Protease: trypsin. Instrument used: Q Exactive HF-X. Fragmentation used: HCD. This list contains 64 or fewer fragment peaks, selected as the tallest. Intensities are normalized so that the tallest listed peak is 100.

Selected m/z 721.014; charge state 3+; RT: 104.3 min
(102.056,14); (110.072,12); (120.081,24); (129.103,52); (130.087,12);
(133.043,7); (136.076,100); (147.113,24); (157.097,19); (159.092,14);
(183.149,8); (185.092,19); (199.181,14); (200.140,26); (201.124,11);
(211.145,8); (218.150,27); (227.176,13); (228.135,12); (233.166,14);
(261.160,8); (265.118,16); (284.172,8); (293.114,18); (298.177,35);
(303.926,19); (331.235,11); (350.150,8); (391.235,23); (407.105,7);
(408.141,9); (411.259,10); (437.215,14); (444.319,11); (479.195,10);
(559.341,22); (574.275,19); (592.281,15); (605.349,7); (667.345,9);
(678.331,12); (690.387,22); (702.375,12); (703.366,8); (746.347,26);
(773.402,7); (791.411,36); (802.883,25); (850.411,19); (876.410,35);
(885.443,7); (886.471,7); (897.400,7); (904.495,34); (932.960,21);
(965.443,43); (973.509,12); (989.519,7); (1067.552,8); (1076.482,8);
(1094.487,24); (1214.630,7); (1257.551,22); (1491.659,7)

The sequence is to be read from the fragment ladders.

The 3+ precursor at m/z 721.014 corresponds to a neutral mass of 2160.020 Da.

In the y series, reading runs from the C-terminus and begins at water plus a proton (19.018):
y1 147.113: +128.095 = K
y2 218.150: +71.037 = A
y3 331.235: +113.085 = L/I
y4 444.319: +113.084 = L/I
y5 559.341: +115.022 = D
y6 690.387: +131.046 = M
y7 850.411: +160.024 = C(+57.02)
y8 965.443: +115.032 = D
y9 1094.487: +129.044 = E
y10 1257.551: +163.064 = Y
Interval from the last y ion to the full peptide (MH+): 903.48 = an unassigned stretch

b series read N-terminus first; origin at a proton (1.007):
b2 200.140: +199.133 = possibly A + K
b(n) 678.331: +478.191 = an unassigned stretch
b(n) 791.411: +113.080 = L/I
b(n) 904.495: +113.084 = L/I
b(n) 1067.552: +163.057 = Y

Reading, N- to C-terminus: [gap 199.133][gap 478.191]LLYEDC(cam)MDLLAK (unresolved stretches are given as masses). Leu and Ile weigh the same, so both are written L.

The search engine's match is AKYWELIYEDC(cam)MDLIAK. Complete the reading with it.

The gap of 199.133 is AK, calculated 199.132.
The gap of 478.191 is YWE, calculated 478.185.
The whole peptide comes to 2160.027 Da, against 2160.020 measured.

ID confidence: 0.99
Fragment annotation: imm E 102.056 | y1-H2O 129.103 | y1-NH3 130.087 | imm C(cam) 133.043 | imm Y 136.076 | y1 147.113 | imm W 159.092 | int. LI-CO 199.181 | b2 200.140 | y2-NH3 201.124 | y2 218.150 | int. LI 227.176 | int. YE-CO 265.118 | int. YE 293.114 | y3 331.235 | int. YW 350.150 | int. DC(cam)M 407.105 | int. YED 408.141 | y4 444.319 | int. YWE 479.195 | y5 559.341 | int. YWEL 592.281 | b5 678.331 | y6 690.387 | b6-H2O 773.402 | b6 791.411 | y7 850.411 | b7 904.495 | y8 965.443 | b8 1067.552 | y9-H2O 1076.482 | y9 1094.487 | y10 1257.551